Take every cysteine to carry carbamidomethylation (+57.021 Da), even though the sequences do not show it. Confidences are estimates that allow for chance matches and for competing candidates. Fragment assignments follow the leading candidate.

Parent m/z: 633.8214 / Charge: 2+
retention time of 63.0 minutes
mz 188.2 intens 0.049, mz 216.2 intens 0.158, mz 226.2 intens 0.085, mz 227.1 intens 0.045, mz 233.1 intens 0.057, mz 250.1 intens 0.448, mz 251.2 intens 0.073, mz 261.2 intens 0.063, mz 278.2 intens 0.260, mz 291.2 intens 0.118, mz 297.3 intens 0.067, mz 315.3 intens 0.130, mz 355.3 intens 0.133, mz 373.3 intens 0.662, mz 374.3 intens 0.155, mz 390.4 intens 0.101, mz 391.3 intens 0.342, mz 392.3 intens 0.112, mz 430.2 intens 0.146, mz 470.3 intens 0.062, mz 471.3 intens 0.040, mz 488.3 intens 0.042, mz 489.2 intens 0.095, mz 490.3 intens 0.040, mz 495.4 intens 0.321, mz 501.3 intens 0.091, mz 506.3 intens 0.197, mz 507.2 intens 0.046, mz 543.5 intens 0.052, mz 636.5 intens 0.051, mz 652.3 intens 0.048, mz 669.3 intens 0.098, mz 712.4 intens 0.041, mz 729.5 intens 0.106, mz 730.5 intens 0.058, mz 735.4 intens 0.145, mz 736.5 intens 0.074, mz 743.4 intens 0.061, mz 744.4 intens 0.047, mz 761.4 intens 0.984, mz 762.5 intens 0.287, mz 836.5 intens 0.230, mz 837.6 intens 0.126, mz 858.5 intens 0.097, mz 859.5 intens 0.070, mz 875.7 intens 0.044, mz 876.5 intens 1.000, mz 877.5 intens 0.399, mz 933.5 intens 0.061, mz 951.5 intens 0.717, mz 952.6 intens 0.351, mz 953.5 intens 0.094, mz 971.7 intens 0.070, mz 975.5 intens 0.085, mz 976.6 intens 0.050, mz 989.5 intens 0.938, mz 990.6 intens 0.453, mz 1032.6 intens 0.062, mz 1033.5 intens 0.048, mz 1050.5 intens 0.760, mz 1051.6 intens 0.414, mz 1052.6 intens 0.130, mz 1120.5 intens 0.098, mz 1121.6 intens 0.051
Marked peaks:
- y7, 876.5
- y6, 761.4
- y8, 989.5
- y3, 373.3
- y8 13C, 990.6
- a2, 250.1
- y7 13C, 877.5
- b3, 391.3
- y8 2+, 495.4
- y6 13C, 762.5
- b2, 278.2
- b4, 506.3
- y3-H2O, 355.3
- b3 13C, 392.3
- b9, 1120.5
- b5, 669.3
- y7-H2O, 858.5
- b4-NH3, 489.2
- y4, 501.3
- y8-H2O, 971.7
- b2-NH3, 261.2
- y6-H2O, 743.4
- b9 13C, 1121.6
- b5-NH3, 652.3
- b4 13C, 507.2
- b4-H2O, 488.3
- b4-NH3 13C, 490.3
Best hit: NYLDYPKPEK
Reliability: 0.99
Not ruled out: none in contention
Elemental formula: C59H87N13O18
Share of listed intensity explained: 59%
Bonds covered: 7 of 9
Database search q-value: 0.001
Protein match: Oligopeptidase B (B9G79_03490, A0A1Z3N5E9)
Protein's organism: Bdellovibrio bacteriovorus
Residues whose order the peaks leave open: N1-Y2, P8-E9

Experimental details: Recorded for this sample: organism: Bdellovibrio bacteriovorus; material: cells; extract: sucrose gradient top fraction (soluble cytosolic proteins); method: LTQ Orbitrap Velos, CID, 120 min stepped gradient. The peptides come from proteins digested with trypsin. Dissociation method: CID. Fragment m/z values are accurate only to about 0.5.